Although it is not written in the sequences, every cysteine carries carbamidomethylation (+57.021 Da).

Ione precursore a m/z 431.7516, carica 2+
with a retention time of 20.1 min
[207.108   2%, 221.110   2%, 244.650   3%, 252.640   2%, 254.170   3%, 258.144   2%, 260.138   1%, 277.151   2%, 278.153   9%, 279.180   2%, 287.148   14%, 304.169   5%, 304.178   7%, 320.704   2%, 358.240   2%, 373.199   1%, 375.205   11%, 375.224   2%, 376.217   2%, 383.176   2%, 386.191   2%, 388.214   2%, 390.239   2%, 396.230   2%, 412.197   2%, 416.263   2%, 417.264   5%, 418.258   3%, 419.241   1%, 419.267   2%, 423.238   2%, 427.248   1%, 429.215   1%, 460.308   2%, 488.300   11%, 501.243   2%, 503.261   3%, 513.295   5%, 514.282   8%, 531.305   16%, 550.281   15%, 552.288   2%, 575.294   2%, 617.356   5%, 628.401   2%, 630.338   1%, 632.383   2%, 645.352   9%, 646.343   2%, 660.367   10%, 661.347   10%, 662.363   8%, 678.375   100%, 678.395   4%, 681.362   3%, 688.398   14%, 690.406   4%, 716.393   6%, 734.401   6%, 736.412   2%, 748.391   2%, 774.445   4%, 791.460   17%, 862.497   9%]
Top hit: ALFRPMK
Posterior probability: 99%
Mods: none | Formula: C40H67N11O8S | Calculated mass: 861.4895 Da | Share of listed intensity explained: 59% | Backbone bonds with an ion: 6 of 6 | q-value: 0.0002 | Protein match: Glutathione reductase (gor, Q57DB7) | Species: Brucella abortus | Neutral mass: 861.489 Da
Fragment ions:
m/z 678.375: y5
m/z 791.460: y6
m/z 531.305: y4
m/z 688.398: a6
m/z 488.300: b4
m/z 375.205: y3
m/z 661.347: y5-NH3
m/z 278.153: y2
m/z 862.497: p
m/z 514.282: y4-NH3
m/z 304.178: int FR
m/z 716.393: b6
m/z 513.295: y4-H2O
m/z 244.650: b4++
m/z 396.230: y6++
m/z 423.238: p-NH3++

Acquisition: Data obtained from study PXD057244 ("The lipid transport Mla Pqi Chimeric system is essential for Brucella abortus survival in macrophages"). The biological source of the sample is Brucella abortus. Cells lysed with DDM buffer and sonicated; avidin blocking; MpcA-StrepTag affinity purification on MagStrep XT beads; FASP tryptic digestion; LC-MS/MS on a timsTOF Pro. Recorded for this sample: material: cell lysate; extract: Strep-tag affinity pull-down of MpcA (MagStrep XT beads). The proteins were cleaved with trypsin. What were the spectra measured on? timsTOF Pro.